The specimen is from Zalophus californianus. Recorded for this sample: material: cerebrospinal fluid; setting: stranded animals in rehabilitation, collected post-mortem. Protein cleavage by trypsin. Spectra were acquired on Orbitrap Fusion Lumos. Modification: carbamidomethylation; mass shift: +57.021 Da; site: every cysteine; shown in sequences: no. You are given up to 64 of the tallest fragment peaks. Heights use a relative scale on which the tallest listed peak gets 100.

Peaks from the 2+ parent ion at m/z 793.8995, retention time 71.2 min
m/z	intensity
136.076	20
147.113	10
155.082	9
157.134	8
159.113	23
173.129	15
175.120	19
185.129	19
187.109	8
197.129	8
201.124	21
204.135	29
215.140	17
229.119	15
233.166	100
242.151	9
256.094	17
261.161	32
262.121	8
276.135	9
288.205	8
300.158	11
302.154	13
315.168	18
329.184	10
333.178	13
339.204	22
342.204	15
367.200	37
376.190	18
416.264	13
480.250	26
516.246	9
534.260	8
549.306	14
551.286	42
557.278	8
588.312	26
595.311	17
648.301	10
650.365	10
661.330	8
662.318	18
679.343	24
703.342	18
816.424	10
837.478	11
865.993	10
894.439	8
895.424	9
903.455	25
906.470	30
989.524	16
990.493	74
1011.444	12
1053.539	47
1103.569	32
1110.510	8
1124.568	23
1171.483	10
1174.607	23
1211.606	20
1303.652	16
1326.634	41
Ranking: {"FLDSAFNLQAFEGK": "high, 99%"}
Mass error: +4.3 ppm
Explained intensity: 47%
Bond coverage: 11 of 13
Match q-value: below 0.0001
From protein: 2-oxoglutarate dehydrogenase-like, mitochondrial (OGDHL, A0A6J2DDT3)
Protein's organism: Zalophus californianus
Precursor neutral mass: 1585.784 Da
What each peak is: y(1) 147.113 | y(2)-NH3 187.109 | internal LD-CO 201.124 | y(2) 204.135 | internal LD 229.119 | a(2) 233.166 | internal LQ 242.151 | b(2) 261.161 | internal FN 262.121 | y(3)-H2O 315.168 | y(3) 333.178 | b(3) 376.190 | y(4) 480.250 | b(5)-H2O 516.246 | b(5) 534.260 | y(5) 551.286 | y(6)-H2O 661.330 | y(6)-NH3 662.318 | y(6) 679.343 | y(8) 906.470 | y(9) 1053.539 | y(10) 1124.568 | y(11) 1211.606 | y(12) 1326.634
Likely also present: LAVEALSSLDGDLAGR, 2+, precursor 793.93. Ions: y(1) 175.120 | b(2) 185.129 | y(4) 416.264 | y(6) 588.312 | y(7) 703.342 | y(8) 816.424 | y(9) 903.455 | y(10) 990.493 | y(11) 1103.569 | y(12) 1174.607 | y(13) 1303.652